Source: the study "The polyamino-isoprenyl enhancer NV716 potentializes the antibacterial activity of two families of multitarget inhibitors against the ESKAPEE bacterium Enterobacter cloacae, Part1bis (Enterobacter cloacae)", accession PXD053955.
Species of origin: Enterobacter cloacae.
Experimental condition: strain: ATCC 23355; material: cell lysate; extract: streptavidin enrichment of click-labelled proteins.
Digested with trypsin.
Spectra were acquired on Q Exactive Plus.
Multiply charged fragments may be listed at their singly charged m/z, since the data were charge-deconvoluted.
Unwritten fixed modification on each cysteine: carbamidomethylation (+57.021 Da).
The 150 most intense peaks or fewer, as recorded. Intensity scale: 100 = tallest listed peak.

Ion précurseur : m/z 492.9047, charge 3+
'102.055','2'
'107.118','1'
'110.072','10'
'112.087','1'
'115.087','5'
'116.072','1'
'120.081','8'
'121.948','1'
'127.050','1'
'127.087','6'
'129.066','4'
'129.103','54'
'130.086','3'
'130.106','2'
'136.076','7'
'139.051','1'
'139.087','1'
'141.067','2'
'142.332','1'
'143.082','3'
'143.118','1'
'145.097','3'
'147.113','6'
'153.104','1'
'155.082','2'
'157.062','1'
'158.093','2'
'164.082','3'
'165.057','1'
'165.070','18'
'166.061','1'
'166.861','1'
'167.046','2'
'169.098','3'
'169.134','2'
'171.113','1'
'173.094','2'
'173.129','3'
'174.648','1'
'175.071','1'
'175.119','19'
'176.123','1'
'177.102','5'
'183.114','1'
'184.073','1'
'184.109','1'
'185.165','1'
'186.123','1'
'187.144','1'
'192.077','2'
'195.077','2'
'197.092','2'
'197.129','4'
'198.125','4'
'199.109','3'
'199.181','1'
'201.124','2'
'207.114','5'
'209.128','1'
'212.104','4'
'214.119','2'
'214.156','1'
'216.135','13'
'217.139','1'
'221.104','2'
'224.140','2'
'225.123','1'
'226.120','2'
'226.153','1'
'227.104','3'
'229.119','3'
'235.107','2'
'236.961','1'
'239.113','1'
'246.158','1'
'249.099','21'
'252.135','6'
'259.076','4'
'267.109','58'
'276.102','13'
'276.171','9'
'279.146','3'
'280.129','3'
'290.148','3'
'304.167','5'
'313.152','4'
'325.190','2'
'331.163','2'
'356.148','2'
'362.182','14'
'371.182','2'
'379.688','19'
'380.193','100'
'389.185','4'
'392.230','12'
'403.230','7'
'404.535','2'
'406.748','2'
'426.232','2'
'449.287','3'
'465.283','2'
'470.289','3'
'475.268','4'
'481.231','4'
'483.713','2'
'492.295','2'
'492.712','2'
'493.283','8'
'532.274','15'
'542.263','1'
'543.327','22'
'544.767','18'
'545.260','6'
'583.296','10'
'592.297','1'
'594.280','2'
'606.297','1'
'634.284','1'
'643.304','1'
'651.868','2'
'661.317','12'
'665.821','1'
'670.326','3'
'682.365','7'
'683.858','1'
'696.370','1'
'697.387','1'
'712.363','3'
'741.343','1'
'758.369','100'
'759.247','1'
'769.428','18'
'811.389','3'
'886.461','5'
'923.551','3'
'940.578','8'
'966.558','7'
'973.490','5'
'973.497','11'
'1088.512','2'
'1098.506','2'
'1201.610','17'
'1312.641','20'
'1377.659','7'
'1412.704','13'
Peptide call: M[+15.9949]QIDSKPEELDR
ID confidence: 99%
Molecular formula: C60H101N17O24S
Matched intensity: 31%
Bonds covered: 10 of 11
Measured neutral mass: 1475.692 Da
Stretches of unproven order: M1-Q2
Peak annotations: 175.119 y1 | 290.148 y2 | 403.230 y3 | 532.274 y4 | 661.317 y5 | 331.163 y5++ | 758.369 y6 | 379.688 y6++ | 886.461 y7 | 973.497 y8 | 544.767 y9++ | 1201.610 y10 | 276.102 b2 | 389.185 b3 | 594.280 b10++ | 158.093 y1-NH3 | 643.304 y5-H2O | 741.343 y6-NH3 | 592.297 y10-H2O++ | 1312.641 y11-NH3 | 212.104 b2-CH4SO | 259.076 b2-NH3 | 325.190 b3-CH4SO | 356.148 int PEE | 102.055 E immonium | 112.087 R-NH3 immonium | 176.123 y1 isotope